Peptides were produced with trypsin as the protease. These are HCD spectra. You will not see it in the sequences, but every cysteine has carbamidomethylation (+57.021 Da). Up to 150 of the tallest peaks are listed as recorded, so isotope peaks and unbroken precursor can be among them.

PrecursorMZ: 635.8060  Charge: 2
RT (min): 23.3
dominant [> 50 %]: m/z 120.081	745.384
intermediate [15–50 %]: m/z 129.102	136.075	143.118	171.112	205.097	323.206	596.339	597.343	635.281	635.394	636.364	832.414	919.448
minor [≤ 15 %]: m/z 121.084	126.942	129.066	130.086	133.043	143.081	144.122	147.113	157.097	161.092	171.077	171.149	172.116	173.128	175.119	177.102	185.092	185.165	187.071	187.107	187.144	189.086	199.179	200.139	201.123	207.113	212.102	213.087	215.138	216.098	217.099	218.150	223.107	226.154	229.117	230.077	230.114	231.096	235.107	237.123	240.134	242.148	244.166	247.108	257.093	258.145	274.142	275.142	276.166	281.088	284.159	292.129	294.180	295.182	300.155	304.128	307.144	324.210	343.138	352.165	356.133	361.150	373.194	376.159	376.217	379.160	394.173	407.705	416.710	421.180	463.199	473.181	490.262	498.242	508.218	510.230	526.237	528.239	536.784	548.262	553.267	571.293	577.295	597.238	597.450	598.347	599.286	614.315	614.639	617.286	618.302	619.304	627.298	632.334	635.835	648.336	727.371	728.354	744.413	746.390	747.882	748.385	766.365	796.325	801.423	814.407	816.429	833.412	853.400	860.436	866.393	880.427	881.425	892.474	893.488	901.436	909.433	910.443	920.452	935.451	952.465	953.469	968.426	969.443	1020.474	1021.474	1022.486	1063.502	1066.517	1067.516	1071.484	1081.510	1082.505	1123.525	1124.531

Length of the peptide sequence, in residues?
A total of 13 residues.

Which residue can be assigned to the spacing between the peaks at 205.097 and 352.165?
Peak-to-peak difference 147.068; matches phenylalanine (F), residue mass 147.068.

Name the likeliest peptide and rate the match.
FGFSSPASNGTAK (0.99)

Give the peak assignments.
- imm F, 120.081
- imm F M+1, 121.084
- y1-H2O, 129.102
- y1-NH3, 130.086
- y1, 147.113
- int. SP-CO, 157.097
- a2, 177.102
- int. SP, 185.092
- y2-H2O, 200.139
- y2-NH3, 201.123
- b2, 205.097
- int. FS-CO, 207.113
- int. GTA-H2O, 212.102
- int. FS-H2O, 217.099
- y2, 218.150
- int. GTA, 230.114
- int. FS, 235.107
- int. GFS, 292.129
- b3, 352.165
- y8++, 373.194
- y4, 376.217
- int. GFSS, 379.160
- y9-H2O++, 407.705
- y9++, 416.710
- y5, 490.262
- b5-H2O, 508.218
- int. PASNGT, 528.239
- y12-H2O++, 553.267
- y6, 577.295
- prec-NH3++, 627.298
- y7, 648.336
- y8-H2O, 727.371
- y8-NH3, 728.354
- y8, 745.384
- y8 M+1, 746.390
- y9-H2O, 814.407
- y9, 832.414
- y9 M+1, 833.412
- y10-H2O, 901.436
- y10, 919.448
- y10 M+1, 920.452
- y11, 1066.517
- y11 M+1, 1067.516
- y12, 1123.525
- y12 M+1, 1124.531

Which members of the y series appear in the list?
y1, y2, y4, y5, y6, y7, y8, y9, y10, y11 and y12.

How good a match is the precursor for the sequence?
By calculation the m/z is 635.8068, which means an error of -1.2 ppm.

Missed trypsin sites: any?
Missed sites: 0.

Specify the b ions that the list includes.
b2 and b3.